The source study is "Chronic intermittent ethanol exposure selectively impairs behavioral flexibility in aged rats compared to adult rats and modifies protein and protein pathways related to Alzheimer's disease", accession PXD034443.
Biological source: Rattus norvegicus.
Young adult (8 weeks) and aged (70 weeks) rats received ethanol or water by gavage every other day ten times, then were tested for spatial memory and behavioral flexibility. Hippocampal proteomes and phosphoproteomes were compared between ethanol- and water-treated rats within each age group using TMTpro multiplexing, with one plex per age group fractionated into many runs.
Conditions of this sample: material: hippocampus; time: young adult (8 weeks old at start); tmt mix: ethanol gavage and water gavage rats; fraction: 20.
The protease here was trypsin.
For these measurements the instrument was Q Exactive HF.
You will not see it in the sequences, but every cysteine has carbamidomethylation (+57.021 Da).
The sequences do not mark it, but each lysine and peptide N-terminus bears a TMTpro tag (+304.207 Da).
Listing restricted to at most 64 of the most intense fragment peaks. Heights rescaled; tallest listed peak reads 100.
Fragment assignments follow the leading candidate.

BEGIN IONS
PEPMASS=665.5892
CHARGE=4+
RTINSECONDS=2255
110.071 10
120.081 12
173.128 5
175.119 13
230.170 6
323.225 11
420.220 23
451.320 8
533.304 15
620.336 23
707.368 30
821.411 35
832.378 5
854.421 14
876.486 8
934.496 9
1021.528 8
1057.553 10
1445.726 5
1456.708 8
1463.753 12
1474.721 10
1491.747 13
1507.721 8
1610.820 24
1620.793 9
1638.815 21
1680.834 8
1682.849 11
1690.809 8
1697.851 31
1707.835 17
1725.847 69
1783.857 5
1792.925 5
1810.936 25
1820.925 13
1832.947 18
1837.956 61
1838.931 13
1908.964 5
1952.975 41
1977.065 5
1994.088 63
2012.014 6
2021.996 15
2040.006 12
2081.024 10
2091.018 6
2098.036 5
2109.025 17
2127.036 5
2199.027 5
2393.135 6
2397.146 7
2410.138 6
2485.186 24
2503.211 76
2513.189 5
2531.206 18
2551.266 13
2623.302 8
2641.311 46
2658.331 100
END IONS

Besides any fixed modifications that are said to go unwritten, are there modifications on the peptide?
No reportable modification.

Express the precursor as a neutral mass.
Neutral mass = 4 × (m/z − 1.00728) = 2658.328 Da.

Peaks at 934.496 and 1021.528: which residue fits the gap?
Between the peaks lies a gap of 87.032, matching serine (S), for which the residue mass is 87.032.

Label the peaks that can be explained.
y1 +R = 175.119; y4 +SSA = 420.220; y5 +I = 533.304; y6 +S = 620.336; y7 +S = 707.368; y8 +N = 821.411; y9 +L = 934.496; y10 +S = 1021.528; y16 = 1783.857; y21 = 2199.027; b6 = 876.486; b11 = 1491.747; b12 +F = 1638.815; b13 +S = 1725.847; b14 +L = 1838.931; b15 +N = 1952.975; b16 +S = 2040.006; b17 +S = 2127.036; b11-NH3 = 1474.721; b12-H2O = 1620.793; b13-H2O = 1707.835; b13-H2O^2 = 854.421; b14-H2O = 1820.925; b16-H2O = 2021.996; b17-H2O = 2109.025; b20-NH3 = 2397.146; a11 = 1463.753; a12 = 1610.820; a13 = 1697.851; a14 = 1810.936; a16 = 2012.014; immonium F = 120.081

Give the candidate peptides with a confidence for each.
- RGVSGDREENSFSLNSSISSAR (confidence 99%)

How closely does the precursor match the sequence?
Against the calculated m/z of 665.5893, the error is -0.2 ppm.

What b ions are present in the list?
b6, b11, b12, b13, b14, b15, b16 and b17.